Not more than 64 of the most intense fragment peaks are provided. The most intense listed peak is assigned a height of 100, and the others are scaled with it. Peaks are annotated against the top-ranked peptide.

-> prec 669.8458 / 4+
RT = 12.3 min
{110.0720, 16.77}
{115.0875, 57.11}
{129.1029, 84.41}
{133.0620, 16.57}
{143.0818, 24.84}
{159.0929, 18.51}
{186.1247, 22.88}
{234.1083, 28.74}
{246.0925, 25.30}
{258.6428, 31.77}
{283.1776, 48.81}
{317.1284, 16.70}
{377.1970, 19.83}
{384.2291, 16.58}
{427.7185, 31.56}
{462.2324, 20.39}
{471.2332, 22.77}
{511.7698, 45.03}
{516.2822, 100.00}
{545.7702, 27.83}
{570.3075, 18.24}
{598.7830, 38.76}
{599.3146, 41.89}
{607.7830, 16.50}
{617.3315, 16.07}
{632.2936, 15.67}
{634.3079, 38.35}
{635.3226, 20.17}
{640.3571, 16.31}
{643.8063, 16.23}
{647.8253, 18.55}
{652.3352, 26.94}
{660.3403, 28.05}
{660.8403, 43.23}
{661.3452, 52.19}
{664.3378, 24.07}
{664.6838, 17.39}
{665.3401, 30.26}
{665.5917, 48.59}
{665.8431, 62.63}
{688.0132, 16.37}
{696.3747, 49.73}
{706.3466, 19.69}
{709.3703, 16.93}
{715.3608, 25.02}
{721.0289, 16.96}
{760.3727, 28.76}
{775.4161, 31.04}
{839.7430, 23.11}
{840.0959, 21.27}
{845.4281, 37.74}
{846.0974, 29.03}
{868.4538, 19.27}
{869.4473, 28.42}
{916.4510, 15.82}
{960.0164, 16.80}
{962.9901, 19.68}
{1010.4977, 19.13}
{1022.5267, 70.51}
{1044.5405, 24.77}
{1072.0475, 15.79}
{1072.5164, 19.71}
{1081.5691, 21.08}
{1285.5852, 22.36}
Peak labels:
immonium H	110.0720
a2	115.0875
y1	133.0620
b2	143.0818
immonium W	159.0929
internal KG	186.1247
y2	234.1083
y5^2	258.6428
internal PGK	283.1776
b7^2	377.1970
b8^2	427.7185
b9-H2O^2	462.2324
b9^2	471.2332
y5	516.2822
y12-H2O^2	570.3075
b11-H2O^2	598.7830
y6-H2O	599.3146
b11^2	607.7830
y6	617.3315
b12-H2O^2	634.3079
prec-H2O^4	665.3401
prec-NH3^4	665.5917
prec-NH3^4 M+1	665.8431
y14^2	696.3747
b21^3	721.0289
b14^2	760.3727
y16^2	775.4161
y24^3	845.4281
y17^2	868.4538
y10	916.4510
y11	1044.5405
b21-H2O^2	1072.0475
b21-NH3^2	1072.5164
b12	1285.5852
Interpretation: AAGYRPHTSWSAPHIKGNGATPGKTN
Probability correct: 0.99
Theoretical neutral mass: 2675.3317 Da
Matched intensity: 56%
Source protein: NarG-like domain protein (DEACI_2850, A0A8S0XYH1)
Observed mass: 2675.354 Da

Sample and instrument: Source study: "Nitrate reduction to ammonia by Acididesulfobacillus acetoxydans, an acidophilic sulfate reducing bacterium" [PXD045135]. Taxon: Acididesulfobacillus acetoxydans. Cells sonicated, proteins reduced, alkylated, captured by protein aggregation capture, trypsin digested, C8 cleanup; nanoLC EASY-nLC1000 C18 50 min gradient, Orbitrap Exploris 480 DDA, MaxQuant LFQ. Recorded for this sample: strain: DSM 29876; material: cells; medium: anoxic basal medium with glycerol and yeast extract; time: mid-exponential phase; treatment: sulfate as electron acceptor (20 mM sulfate). The digesting enzyme was trypsin. For these measurements the instrument was Orbitrap Exploris 480 and fragmentation was done by HCD.